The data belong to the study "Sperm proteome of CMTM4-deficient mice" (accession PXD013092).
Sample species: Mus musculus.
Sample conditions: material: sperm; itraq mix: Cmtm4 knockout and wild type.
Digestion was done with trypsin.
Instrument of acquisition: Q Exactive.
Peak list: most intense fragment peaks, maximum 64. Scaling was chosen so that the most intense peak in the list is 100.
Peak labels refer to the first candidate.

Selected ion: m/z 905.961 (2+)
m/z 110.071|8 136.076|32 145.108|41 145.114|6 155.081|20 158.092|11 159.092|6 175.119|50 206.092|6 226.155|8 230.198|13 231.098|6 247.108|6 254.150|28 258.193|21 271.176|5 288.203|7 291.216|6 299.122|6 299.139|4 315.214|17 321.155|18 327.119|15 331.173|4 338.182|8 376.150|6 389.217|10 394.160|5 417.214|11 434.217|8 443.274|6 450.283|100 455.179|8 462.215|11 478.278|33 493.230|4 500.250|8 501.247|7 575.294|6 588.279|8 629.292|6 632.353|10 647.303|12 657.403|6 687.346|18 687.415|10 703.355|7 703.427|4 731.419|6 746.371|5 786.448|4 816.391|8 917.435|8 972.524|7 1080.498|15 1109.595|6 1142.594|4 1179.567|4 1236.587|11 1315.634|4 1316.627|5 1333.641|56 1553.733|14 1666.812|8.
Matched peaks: 136.08 Y immonium | 145.11 intact tag | 155.08 internal PG | 158.09 y1-NH3 | 175.12 y1 | 230.20 a1 | 231.10 internal TE | 254.15 internal PGV | 258.19 b1 | 315.21 b2 | 321.16 y2-NH3 | 338.18 y2 | 376.15 internal YTE-H2O | 394.16 internal YTE | 417.21 internal YPGV | 450.28 a3 | 478.28 b3 | 493.23 internal VYTE | 501.25 y3 | 588.28 y4 | 632.35 b5 | 647.30 internal PGVYTE | 687.35 y5 | 703.43 a6 | 731.42 b6 | 816.39 y6 | 917.44 y7 | 1080.50 y8 | 1179.57 y9 | 1236.59 y10 | 1315.63 y11-H2O | 1316.63 y11-H2O isotope | 1333.64 y11 | 1553.73 y13
Peptide candidates:
1) [iTRAQ4plex]-IGYPGVYTEVSYYR (very strong, 99%)
PTMs: an iTRAQ 4-plex tag on the N-terminus
Theoretical neutral mass: 1809.9059 Da
Share of listed intensity explained: 75%
Bonds covered: 13 of 13
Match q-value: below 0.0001
Source protein: Serine protease 44 (Prss44, Q402U7)
Observed mass: 1809.907 Da